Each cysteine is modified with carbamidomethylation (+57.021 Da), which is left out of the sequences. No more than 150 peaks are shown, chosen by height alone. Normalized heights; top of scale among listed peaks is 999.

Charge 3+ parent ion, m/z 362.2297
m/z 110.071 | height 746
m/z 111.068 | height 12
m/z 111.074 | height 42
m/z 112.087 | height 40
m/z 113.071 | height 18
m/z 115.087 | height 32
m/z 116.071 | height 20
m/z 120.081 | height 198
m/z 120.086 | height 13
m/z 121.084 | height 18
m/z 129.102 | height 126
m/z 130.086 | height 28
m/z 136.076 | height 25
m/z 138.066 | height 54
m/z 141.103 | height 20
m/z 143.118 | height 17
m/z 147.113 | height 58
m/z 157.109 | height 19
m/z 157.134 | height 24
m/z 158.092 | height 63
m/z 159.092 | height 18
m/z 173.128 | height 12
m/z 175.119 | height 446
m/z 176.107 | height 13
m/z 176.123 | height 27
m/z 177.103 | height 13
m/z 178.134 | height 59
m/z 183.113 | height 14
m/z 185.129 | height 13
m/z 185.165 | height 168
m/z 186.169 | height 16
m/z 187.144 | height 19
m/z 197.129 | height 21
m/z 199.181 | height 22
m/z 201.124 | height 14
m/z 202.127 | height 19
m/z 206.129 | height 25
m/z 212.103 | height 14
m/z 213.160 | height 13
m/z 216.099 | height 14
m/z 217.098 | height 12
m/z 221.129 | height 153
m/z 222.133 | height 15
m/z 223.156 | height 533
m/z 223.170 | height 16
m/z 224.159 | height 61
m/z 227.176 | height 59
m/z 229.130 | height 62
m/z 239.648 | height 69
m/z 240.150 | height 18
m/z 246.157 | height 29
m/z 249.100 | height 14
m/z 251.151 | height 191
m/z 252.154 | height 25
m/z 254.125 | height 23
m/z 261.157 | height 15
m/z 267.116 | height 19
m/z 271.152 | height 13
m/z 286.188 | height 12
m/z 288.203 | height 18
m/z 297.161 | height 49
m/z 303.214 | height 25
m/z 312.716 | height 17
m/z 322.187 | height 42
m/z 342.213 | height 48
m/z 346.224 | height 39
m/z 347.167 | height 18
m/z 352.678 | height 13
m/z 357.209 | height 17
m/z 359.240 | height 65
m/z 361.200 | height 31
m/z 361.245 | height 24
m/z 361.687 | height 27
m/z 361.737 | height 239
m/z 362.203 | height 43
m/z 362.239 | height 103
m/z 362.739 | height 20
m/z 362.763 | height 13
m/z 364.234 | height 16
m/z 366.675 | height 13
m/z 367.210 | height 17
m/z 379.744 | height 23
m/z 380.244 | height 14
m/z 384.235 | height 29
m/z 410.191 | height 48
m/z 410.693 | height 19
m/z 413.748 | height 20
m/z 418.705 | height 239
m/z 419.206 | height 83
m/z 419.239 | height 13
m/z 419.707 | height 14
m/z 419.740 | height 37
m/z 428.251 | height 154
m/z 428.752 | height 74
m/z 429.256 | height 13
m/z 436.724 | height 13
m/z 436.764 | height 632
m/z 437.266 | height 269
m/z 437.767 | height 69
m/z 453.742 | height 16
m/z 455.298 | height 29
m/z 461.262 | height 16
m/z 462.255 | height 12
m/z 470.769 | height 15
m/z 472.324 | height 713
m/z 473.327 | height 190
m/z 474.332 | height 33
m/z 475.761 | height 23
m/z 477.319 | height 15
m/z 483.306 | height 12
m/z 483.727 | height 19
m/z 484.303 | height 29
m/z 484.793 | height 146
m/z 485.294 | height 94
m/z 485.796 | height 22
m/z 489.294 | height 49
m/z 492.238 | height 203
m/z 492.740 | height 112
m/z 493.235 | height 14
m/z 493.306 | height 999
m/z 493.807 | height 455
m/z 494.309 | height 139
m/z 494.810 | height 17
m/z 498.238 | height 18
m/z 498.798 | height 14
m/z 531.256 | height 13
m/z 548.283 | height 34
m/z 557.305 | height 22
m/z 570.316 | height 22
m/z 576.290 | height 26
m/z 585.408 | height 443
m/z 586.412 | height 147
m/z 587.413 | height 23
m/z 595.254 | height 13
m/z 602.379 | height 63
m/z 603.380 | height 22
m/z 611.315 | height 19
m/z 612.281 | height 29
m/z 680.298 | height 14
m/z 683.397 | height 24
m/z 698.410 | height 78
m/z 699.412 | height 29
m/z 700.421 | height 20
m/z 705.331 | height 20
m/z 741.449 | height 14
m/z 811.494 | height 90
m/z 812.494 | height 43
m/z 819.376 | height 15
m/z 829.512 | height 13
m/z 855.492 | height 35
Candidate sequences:
1) VINRLWKR | 99%
Bonds covered: 7 of 7 | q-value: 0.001 | Order not fixed by the main ion series: none
Assigned peaks: y7++ (493.306) | y6++ (436.764) | y7++ isotope (493.807) | y1+ (175.119) | y6++ isotope (437.266) | a2+ (185.165) | y6-NH3++ (428.251) | y7-NH3++ (484.793) | y7++ 2nd isotope (494.309) | y7-NH3++ isotope (485.294) | y6-NH3++ isotope (428.752) | y6++ 2nd isotope (437.767) | y1-NH3+ (158.092) | y4+ (602.379) | y3+ (489.294) | immonium R-NH3 (112.087) | y6-NH3+ (855.492) | internal-INR (384.235) | y1+ isotope (176.123) | y2+ (303.214) | y5++ (379.744) | y7-NH3++ 2nd isotope (485.796) | internal-NRLW (570.316) | y4+ isotope (603.380) | y1-H2O+ (157.109) | immonium W (159.092) | y7++ 3rd isotope (494.810) | a2+ isotope (186.169) | y5++ isotope (380.244) | y5-NH3+ (741.449) | y6-NH3++ 2nd isotope (429.256) | b2+ (213.160) | b4+ (483.306) | y2-NH3+ (286.188)

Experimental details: The peptides come from proteins digested with trypsin. MS/MS on Orbitrap Exploris 480, fragmentation by HCD.